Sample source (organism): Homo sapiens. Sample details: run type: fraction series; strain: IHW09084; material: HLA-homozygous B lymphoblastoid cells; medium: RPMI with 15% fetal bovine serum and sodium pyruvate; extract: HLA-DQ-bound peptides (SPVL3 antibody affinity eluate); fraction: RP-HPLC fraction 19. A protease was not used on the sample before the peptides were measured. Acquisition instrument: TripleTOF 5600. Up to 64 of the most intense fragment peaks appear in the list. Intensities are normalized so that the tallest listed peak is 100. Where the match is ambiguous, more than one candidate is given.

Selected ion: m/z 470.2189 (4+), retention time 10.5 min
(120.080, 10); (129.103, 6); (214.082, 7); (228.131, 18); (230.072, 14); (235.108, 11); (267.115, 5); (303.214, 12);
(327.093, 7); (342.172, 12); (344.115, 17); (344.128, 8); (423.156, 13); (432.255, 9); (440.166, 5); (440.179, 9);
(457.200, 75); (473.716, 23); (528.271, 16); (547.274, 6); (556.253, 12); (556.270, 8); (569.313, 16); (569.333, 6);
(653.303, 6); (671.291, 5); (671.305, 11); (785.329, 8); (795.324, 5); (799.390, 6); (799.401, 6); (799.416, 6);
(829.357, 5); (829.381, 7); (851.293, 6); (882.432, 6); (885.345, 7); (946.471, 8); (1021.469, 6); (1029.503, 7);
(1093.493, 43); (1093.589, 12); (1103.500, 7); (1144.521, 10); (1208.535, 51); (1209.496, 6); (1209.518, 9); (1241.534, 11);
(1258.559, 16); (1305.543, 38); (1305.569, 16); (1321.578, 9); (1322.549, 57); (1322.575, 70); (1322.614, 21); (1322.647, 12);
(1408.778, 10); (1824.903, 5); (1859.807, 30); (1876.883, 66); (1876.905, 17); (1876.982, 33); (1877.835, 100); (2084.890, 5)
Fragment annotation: imm. F = 120.080, y1-H2O+ = 129.103, b2+ = 228.131, y2+ = 303.214, b3+ = 342.172, y3+ = 432.255, b4-NH3+ = 440.179, b4+ = 457.200, y7++ = 473.716, a5+ = 528.271, b5+ = 556.270, y4+ = 569.313, b7+ = 785.329, y6+ = 799.401, y7-CH4SO+ = 882.432, y8-CH4SO+ = 1029.503, y8+ = 1093.493, y9+ = 1208.535, y10-NH3+ = 1305.543, y10+ = 1322.575, precursor+ = 1877.835
Rank 1: INNDVNDFM[+15.9949]TEHERK 0.99
Elemental formula: C77H120N24O29S; Share of listed intensity explained: 50%; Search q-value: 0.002; Protein: Copper-transporting ATPase 1 (ATP7A, Q04656); Protein positions: 1195-1209; Organism: Homo sapiens; Neutral mass: 1876.846 Da